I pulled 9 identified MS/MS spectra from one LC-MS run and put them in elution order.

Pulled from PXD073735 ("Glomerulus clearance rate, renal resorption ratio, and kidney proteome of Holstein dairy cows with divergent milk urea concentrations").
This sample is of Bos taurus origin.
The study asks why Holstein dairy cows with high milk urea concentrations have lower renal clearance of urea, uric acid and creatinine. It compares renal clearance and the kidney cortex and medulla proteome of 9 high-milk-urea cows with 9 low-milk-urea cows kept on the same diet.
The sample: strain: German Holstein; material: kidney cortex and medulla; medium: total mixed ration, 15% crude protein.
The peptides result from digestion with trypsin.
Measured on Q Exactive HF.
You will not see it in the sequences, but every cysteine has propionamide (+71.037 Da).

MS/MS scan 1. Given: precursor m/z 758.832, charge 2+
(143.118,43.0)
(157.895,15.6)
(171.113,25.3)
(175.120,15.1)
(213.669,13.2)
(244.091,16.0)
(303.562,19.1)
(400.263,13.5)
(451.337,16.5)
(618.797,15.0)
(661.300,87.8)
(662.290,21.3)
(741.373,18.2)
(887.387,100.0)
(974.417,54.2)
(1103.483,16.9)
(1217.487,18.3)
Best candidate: GIENESPEPDCQK
Conf.: 0.99
Matched intensity: 71%
Bonds covered: 6 of 12
From protein: Acyl-CoA-binding domain-containing protein 4 (ACBD4, Q2KHT9)
Position in protein: 2-14
Species: Bos taurus
Peak labels:
ion	m/z
y5	661.300
y7	887.387
y8	974.417
y9	1103.483
y10	1217.487
b2	171.113
a2	143.118
EN internal	244.091

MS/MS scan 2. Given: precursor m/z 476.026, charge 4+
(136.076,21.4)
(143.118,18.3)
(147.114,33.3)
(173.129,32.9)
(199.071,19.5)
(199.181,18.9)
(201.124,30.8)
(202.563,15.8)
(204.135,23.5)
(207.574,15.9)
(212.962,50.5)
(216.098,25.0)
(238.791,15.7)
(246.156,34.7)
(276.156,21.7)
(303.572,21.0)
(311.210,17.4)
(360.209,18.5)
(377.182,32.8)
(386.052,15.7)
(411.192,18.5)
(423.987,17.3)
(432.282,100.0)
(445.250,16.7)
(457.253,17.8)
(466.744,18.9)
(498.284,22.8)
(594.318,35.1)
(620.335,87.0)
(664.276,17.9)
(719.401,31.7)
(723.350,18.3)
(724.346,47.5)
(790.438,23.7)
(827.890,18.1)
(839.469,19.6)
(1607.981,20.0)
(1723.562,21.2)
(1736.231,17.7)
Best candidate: SQGKVLQATVVAVGSGSKGK
Conf.: 0.90
Matched intensity: 30%
Bonds covered: 8 of 19
From protein: 10 kDa heat shock protein, mitochondrial (HSPE1, P61603)
Position in protein: 37-56
Species: Bos taurus
Peak labels:
ion	m/z
y1	147.114
y2	204.135
y7	620.335
y8	719.401
y8++	360.209
y9	790.438
y10++	445.250
b2	216.098
b9++	457.253
b2-NH3	199.071
b10-NH3++	498.284

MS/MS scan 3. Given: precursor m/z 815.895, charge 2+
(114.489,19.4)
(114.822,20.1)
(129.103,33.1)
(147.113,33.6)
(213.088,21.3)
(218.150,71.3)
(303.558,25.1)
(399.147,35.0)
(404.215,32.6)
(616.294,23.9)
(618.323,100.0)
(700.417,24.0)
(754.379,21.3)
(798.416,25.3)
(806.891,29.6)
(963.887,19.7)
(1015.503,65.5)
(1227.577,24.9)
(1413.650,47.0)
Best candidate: GTVRPAGDFNPDADAK
Conf.: 0.90
Matched intensity: 60%
Bonds covered: 5 of 15
Peak labels:
ion	m/z
y1	147.113
y2	218.150
y4	404.215
y6	616.294
b8	754.379
b10	1015.503
b12	1227.577
b14	1413.650
y1-H2O	129.103
p-H2O++	806.891
PD internal	213.088

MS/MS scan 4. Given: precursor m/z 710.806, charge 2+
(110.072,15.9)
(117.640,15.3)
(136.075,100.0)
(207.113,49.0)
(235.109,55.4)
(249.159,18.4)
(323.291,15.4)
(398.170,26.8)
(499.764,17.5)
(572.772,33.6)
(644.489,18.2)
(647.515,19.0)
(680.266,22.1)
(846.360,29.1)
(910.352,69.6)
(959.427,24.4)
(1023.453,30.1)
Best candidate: AYYLTENDM[Oxidation]ER
Conf.: 0.90
Matched intensity: 68%
Bonds covered: 4 of 10
Peak labels:
ion	m/z
y5	680.266
y7	910.352
y8	1023.453
b2	235.109
b3	398.170
y7-CH4SO	846.360
a2	207.113
immonium Y	136.075

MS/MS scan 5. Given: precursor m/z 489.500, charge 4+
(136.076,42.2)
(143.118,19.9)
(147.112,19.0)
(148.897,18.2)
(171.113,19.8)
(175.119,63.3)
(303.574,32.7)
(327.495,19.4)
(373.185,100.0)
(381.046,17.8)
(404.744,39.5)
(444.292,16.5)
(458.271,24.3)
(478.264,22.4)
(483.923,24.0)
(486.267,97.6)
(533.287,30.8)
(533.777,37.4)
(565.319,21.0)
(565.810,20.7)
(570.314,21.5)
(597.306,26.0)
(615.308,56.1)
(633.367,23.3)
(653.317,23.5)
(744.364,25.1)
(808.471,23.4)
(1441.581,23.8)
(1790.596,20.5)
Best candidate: RSELEEQQM[Oxidation]HLNVGLR
Conf.: 0.99
Matched intensity: 61%
Bonds covered: 8 of 15
From protein: Cytoplasmic dynein 1 heavy chain 1 (DYNC1H1, E1BDX8)
Position in protein: 3216-3231
Species: Bos taurus
Peak labels:
ion	m/z
y1	175.119
y4	444.292
y7	808.471
y7++	404.744
y8++	478.264
b3	373.185
b4	486.267
b5	615.308
b6	744.364
y9-NH3++	533.777
b5-H2O	597.306
a4	458.271
GL-CO internal	143.118
GL internal	171.113

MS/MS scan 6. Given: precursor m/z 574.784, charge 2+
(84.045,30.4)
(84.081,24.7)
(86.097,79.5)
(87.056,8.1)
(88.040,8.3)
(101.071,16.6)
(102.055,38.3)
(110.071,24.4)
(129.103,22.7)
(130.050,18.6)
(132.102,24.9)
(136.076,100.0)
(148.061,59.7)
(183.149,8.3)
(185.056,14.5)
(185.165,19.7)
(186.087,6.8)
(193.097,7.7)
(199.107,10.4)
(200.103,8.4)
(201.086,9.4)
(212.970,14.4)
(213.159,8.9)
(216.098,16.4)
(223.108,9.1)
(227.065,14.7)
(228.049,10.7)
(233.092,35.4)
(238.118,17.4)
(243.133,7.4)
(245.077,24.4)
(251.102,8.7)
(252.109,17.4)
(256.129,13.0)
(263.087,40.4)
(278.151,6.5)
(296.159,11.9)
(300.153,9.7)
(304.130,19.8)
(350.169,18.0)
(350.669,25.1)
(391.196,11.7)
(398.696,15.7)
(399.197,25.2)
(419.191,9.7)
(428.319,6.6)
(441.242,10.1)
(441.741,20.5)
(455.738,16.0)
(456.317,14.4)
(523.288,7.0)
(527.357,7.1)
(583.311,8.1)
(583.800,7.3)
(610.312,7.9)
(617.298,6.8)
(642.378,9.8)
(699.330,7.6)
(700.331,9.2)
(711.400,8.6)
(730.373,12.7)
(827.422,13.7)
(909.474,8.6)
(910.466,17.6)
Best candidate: YSAPPTLNSQA
Conf.: 0.99
Matched intensity: 38%
Bonds covered: 5 of 10
From protein: PDZ and LIM domain protein 2 (PDLIM2, Q3T0C8)
Position in protein: 338-348
Species: Bos taurus
Peak labels:
ion	m/z
y8	827.422
b2	251.102
b4	419.191
b6	617.298
b7	730.373
y2-H2O	200.103
y2-NH3	201.086
b2-H2O	233.092
b3-H2O	304.130
a2	223.108
a4	391.196
SAP-H2O internal	238.118
SAP internal	256.129
PPT-H2O internal	278.151
PPT internal	296.159
PPTLN internal	523.288
immonium Q-NH3	84.045
immonium L/I	86.097
immonium N	87.056
immonium Q	101.071
immonium Y	136.076

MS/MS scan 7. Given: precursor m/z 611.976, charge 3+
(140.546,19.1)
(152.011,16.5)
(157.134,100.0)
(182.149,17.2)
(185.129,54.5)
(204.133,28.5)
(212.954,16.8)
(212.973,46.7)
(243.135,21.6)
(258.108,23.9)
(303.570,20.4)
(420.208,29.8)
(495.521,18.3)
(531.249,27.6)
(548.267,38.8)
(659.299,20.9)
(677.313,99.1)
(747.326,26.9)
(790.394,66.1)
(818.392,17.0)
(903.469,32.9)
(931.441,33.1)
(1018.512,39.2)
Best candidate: AIIEEM[Oxidation]LDLLEQSEGK
Conf.: 0.99
Matched intensity: 76%
Bonds covered: 8 of 15
From protein: Pyroglutamyl-peptidase I (PGPEP1, A0ABI0P0F9)
Position in protein: 212-227
Species: Bos taurus
Peak labels:
ion	m/z
y2	204.133
y4	420.208
y5	548.267
y6	677.313
y7	790.394
y8	903.469
y9	1018.512
b2	185.129
b8	931.441
y5-NH3	531.249
y6-H2O	659.299
a2	157.134
IE internal	243.135
EQ internal	258.108

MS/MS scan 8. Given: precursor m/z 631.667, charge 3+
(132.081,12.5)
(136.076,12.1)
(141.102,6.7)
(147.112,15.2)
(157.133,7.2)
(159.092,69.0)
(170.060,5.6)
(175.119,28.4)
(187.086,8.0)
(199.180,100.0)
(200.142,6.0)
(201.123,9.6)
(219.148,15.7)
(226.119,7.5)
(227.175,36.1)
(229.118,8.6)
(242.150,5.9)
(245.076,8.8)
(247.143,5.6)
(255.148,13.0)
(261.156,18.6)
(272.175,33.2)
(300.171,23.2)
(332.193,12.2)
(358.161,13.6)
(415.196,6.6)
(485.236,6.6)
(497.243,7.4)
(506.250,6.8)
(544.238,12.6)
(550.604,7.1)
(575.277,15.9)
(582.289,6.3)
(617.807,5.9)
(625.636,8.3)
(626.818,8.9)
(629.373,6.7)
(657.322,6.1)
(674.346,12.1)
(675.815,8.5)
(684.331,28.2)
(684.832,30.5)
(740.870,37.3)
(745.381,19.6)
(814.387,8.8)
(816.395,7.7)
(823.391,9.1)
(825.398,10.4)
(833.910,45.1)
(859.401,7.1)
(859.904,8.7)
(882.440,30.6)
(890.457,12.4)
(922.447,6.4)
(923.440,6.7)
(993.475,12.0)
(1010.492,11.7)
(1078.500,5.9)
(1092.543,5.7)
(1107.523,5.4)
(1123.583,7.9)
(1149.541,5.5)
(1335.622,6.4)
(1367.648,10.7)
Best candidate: ILWLDEIQHAVNEANK
Conf.: 0.99
Matched intensity: 73%
Bonds covered: 14 of 15
From protein: IQ motif containing GTPase activating protein 2 (IQGAP2, A0AAA9TLU6)
Position in protein: 519-534
Species: Bos taurus
Peak labels:
ion	m/z
y1	147.112
y2	261.156
y3	332.193
y5	575.277
y6	674.346
y7	745.381
y8	882.440
y9	1010.492
y10	1123.583
y11++	626.818
y12	1367.648
y12++	684.331
y13++	740.870
y14++	833.910
y15++	890.457
b2	227.175
y6-NH3	657.322
y9-NH3	993.475
y9-NH3++	497.243
y11-H2O++	617.807
y12-NH3++	675.815
y14-NH3++	825.398
a2	199.180
LD-CO internal	201.123
LD internal	229.118
IQ internal	242.150
DE internal	245.076
LW-CO internal	272.175
LW internal	300.171
LDE internal	358.161
WLD internal	415.196
WLDE internal	544.238
immonium W	159.092
y12++ isotope	684.832

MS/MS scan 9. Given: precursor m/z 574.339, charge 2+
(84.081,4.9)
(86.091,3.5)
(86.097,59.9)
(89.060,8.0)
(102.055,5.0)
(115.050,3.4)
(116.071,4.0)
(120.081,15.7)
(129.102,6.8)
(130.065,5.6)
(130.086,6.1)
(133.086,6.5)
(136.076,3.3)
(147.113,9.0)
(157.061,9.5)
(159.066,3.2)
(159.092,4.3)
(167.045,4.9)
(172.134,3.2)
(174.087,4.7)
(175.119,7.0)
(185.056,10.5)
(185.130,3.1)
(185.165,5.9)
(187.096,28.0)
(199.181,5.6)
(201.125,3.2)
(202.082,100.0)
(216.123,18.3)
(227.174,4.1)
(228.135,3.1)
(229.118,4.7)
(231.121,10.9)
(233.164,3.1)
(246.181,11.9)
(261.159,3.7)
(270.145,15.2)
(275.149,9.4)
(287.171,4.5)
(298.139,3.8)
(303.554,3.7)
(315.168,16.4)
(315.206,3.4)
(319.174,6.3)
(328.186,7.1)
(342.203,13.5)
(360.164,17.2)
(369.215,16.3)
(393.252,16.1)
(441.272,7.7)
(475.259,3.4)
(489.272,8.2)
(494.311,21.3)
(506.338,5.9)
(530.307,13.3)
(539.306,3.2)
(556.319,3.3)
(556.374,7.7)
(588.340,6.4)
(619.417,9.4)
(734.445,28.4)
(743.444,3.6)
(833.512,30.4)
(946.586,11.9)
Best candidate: SNIVDLLFVK
Conf.: 0.99
Matched intensity: 61%
Bonds covered: 8 of 9
From protein: Metal transporter (CNNM2, A0A3Q1LRB9)
Position in protein: 489-498
Species: Bos taurus
Peak labels:
ion	m/z
y1	147.113
y2	246.181
y3	393.252
y4	506.338
y5	619.417
y6	734.445
y7	833.512
y8	946.586
b2	202.082
b3	315.168
y1-H2O	129.102
y1-NH3	130.086
b2-NH3	185.056
b3-NH3	298.139
a2	174.087
a3	287.171
LL-CO internal	199.181
DL-CO internal	201.125
LL internal	227.174
NI internal	228.135
DL internal	229.118
LF-CO internal	233.164
LF internal	261.159
IVD internal	328.186
DLL internal	342.203
IVDL internal	441.272
DLLF internal	489.272
immonium K-NH3	84.081
immonium L/I	86.097
immonium F	120.081